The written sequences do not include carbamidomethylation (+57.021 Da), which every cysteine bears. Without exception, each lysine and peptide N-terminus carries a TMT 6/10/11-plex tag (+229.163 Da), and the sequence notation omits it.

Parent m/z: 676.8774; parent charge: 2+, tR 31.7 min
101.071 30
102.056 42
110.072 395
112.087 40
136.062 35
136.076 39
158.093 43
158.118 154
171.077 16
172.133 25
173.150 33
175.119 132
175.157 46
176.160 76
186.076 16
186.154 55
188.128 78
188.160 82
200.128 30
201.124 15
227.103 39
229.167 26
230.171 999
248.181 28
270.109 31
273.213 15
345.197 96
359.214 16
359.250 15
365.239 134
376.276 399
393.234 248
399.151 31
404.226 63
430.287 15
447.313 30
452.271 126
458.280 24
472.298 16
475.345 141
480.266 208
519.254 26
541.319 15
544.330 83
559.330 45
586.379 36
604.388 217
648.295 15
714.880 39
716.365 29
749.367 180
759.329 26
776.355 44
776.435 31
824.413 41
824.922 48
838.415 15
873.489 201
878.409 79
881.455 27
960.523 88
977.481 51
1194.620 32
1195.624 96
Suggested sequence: YSPGDEVK (prob. 0.99)
PTMs: only the fixed ones
Error: +1.0 ppm
Bond coverage: 6 of 7
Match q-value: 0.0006
Precursor neutral mass: 1351.740 Da
Order taken from the database: G4-D5
Identified fragments: imm. E = 102.056 | imm. Y = 136.076 | cleaved tag = 230.171 | internal PGD = 270.109 | y1-NH3+ = 359.250 | a1+ = 365.239 | y1+ = 376.276 | b1+ = 393.234 | internal PGDE = 399.151 | a2+ = 452.271 | y2+ = 475.345 | b2+ = 480.266 | y3-H2O+ = 586.379 | y3+ = 604.388 | b5+ = 749.367 | y5+ = 776.435 | y6+ = 873.489 | b6+ = 878.409 | y7+ = 960.523 | b7+ = 977.481

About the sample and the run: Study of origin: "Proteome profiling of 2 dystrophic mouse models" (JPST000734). Sampled organism(s): Mus musculus. Proteins were proteolysed with trypsin. Instrument used: Q Exactive. Fragmentation used: HCD.